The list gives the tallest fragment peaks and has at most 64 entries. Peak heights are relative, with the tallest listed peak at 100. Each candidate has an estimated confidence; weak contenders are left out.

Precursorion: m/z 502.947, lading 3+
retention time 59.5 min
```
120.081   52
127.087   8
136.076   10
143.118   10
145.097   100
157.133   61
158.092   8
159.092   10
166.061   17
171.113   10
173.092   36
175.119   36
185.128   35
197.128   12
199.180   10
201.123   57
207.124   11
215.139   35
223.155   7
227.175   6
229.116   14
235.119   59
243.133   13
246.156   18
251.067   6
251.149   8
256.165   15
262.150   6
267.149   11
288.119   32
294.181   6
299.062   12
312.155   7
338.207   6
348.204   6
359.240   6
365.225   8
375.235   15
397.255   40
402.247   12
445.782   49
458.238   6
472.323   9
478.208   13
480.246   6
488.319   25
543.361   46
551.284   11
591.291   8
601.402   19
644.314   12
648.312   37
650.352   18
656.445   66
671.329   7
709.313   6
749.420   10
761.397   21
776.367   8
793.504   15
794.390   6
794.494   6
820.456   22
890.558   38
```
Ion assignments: 175.119 y(1) +R, 246.156 y(2) +A, 359.240 y(3) +I, 472.323 y(4) +L, 543.361 y(5) +A, 656.445 y(6) +L, 793.504 y(7) +H, 397.255 y(7) 2+, 890.558 y(8) +P, 445.782 y(8) 2+, 173.092 b(2) +TA, 288.119 b(3) +D, 158.092 y(1)-NH3, 145.097 a(2), 348.204 internal PHL
Leading candidate: TADITDPHLALIAR
P(correct): 0.99
Modifications: none; Calculated monoisotopic mass: 1505.8202 Da; Bonds covered: 10 of 13; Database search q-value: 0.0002; Source protein: Nuclear pore complex protein Nup85 (PTSG_07107, F2UE29); Location: 205-218; Organism: Salpingoeca rosetta; Order taken from the database: T1-A2, I4-D6
Probable co-eluting peptide: AIAVVADAFK (2+, m/z 502.79): 185.128 b(2), 256.165 b(3), 294.181 y(2), 480.246 y(4), 551.284 y(5), 650.352 y(6), 749.420 y(7), 820.456 y(8)

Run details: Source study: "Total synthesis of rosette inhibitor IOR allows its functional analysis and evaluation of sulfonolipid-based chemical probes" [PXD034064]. Photoaffinity probe (7.5 µM) labelling with UV crosslinking, then click chemistry to biotin-TAMRA. Streptavidin enrichment with on-bead trypsin/Lys-C digestion, or in-gel digestion. Nano-LC on a 50 cm C18 column, DDA on Q Exactive Plus/HF. The protease used was trypsin.